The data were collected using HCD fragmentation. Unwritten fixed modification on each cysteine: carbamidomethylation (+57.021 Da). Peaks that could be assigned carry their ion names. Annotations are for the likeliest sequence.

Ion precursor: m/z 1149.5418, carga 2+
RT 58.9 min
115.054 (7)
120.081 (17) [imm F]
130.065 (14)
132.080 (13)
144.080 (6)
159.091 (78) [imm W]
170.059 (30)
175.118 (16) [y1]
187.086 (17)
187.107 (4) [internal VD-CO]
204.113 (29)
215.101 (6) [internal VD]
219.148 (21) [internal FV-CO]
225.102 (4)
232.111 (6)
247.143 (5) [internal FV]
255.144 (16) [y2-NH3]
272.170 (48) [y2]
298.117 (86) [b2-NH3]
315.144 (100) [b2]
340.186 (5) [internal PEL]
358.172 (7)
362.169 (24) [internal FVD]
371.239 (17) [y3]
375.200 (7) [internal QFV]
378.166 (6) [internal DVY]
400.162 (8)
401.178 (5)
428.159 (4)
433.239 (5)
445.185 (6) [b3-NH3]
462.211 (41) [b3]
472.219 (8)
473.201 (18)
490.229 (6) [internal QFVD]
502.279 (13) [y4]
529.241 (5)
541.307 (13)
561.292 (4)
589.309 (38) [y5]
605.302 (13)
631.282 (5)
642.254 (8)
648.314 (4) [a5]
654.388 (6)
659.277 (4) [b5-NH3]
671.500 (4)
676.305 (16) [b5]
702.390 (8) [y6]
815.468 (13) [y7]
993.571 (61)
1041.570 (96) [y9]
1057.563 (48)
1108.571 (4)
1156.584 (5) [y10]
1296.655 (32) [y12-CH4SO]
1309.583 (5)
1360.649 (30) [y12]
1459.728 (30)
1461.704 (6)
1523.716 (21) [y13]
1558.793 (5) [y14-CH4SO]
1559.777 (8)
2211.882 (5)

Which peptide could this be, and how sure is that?
WQFVDVYGM(ox)DPELLSMVPR (99%)

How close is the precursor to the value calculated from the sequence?
Referenced to the computed m/z of 1149.5503, the error is -7.4 ppm.

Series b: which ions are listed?
b2, b3 and b5.